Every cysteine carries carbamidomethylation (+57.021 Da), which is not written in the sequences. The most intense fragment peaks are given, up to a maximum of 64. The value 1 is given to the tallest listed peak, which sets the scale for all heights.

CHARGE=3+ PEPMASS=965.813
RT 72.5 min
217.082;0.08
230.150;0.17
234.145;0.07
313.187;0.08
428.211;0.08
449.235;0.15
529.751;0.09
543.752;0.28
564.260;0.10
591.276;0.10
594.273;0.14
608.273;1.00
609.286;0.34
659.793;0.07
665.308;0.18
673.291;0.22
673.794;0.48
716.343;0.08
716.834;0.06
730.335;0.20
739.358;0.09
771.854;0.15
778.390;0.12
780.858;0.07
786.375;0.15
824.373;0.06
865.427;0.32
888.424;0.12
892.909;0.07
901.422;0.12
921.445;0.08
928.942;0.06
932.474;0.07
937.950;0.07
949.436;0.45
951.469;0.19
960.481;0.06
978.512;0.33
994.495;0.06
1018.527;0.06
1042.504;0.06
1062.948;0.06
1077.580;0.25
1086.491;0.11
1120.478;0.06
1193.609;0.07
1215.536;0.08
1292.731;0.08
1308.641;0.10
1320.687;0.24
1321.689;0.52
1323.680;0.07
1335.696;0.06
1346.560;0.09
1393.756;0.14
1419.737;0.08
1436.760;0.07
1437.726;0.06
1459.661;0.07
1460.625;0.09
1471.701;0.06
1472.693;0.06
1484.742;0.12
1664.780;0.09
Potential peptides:
  TREGNDLYHEMITSK[Carbamyl]VISLTDNTSK, 0.90
Mods: carbamylation on K15
Elemental formula: C121H199N35O45S
Theoretical neutral mass: 2894.4080 Da
Matched intensity: 57%
Residues the ladder does not order: T1-D6, N22-T23, S24-K25
Ion assignments:
217.08  internal TD
234.15  y2
449.24  y4
543.75  b9^2+
564.26  y5
608.27  b10^2+
665.31  y6
673.29  b6
673.79  b11^2+
730.34  b12^2+
771.85  b13-18^2+
778.39  y7
780.86  b13^2+
786.38  b7
824.37  b14^2+
865.43  y8
901.42  b15-17^2+
921.45  a8
949.44  b8
978.51  y9
1077.58  y10
1086.49  b9
1215.54  b10
1335.70  y12
1419.74  y13-17
1436.76  y13
1459.66  b12

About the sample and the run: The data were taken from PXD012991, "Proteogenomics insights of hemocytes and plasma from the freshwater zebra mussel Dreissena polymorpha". Species sampled: Dreissena polymorpha. The proteins had been digested by trypsin. Instrument used: Q Exactive.